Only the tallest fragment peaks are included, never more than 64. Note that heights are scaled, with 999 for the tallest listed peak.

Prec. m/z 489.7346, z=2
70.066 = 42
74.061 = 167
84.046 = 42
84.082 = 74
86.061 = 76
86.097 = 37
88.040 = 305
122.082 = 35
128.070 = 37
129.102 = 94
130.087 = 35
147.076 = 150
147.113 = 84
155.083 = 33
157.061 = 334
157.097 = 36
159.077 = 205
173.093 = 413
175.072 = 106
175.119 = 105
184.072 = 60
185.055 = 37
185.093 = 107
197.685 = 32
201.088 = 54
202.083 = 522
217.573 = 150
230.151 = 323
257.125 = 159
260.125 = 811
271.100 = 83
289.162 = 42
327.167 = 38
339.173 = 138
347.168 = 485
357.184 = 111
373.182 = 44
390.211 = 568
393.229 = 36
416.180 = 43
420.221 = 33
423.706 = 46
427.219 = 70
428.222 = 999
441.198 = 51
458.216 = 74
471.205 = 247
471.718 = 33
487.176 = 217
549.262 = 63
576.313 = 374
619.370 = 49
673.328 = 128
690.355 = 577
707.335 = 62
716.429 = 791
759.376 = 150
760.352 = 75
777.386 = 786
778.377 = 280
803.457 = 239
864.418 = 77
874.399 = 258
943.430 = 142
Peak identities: 175.12 = y1 +R, 289.16 = y2 +N, 390.21 = y3 +T, 576.31 = y5 +SV, 690.36 = y6 +N, 777.39 = y7 +S, 864.42 = y8 +S, 202.08 = b2 +NS, 373.18 = y3-NH3, 673.33 = y6-NH3, 759.38 = y7-H2O, 423.71 = y8-H2O²⁺, 184.07 = b2-H2O, 185.06 = b2-NH3, 74.06 = Imm-T
Putative peptide: NSSNSVTNR
Match confidence: 0.99
PTMs: none
Chemical formula: C36H63N15O17
Precursor error: +2.1 ppm
Explained intensity: 30%
Organism: Homo sapiens

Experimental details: Sample organism: Homo sapiens. The samples were not digested with a protease. Source instrument: orbitrap.